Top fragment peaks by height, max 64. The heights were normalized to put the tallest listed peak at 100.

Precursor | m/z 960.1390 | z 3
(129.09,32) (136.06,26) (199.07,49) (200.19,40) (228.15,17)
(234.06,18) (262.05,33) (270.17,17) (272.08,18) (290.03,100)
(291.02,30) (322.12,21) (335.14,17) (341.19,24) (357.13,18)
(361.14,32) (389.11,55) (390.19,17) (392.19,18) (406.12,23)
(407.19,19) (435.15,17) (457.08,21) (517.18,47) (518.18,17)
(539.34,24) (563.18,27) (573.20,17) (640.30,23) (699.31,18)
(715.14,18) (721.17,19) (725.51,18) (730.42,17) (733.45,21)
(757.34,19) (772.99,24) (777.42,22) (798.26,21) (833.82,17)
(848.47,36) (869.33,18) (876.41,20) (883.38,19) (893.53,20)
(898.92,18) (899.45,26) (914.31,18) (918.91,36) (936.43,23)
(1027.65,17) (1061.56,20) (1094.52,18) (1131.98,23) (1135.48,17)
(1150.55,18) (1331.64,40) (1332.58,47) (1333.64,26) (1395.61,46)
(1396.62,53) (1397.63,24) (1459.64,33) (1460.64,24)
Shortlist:
* C[Carbamidomethyl]EVQISYAIGVAKPVSM[Oxidation]M[Oxidation]IETFGTSK (90%)
PTMs: carbamidomethylation on C1, oxidation on M17 and oxidation on M18; Molecular formula: C125H204N30O41S3; Calculated monoisotopic mass: 2877.3962 Da; Mass error: -0.4 ppm; Share of listed intensity explained: 36%; Protein match: S-adenosylmethionine synthase (metK, Q10VU5); Position in protein: 316-341; Species: Trichodesmium erythraeum
Fragment ions: 290.03 -> b2+ | 389.11 -> b3+ | 517.18 -> b4+ | 262.05 -> a2+ | 1459.64 -> y13+ | 361.14 -> a3+ | 129.09 -> y1-H2O+ | 136.06 -> Imm-Y | 539.34 -> y5+ | 1460.64 -> y13+ M+1 | 640.30 -> y6+ | 234.06 -> y2+ | 699.31 -> b6-H2O+ | 898.92 -> y17-H2O++ | 272.08 -> b2-H2O+ | 392.19 -> y4+ | 270.17 -> y5++ | 518.18 -> b4+ M+1 | 390.19 -> b3+ M+1 | 730.42 -> y13++ | 335.14 -> y3+

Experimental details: Sample source (organism): Trichodesmium erythraeum IMS101. Experimental condition: strain: IMS101. Protease: trypsin. MS used: Orbitrap Fusion. Fragment tolerance: 0.5 m/z.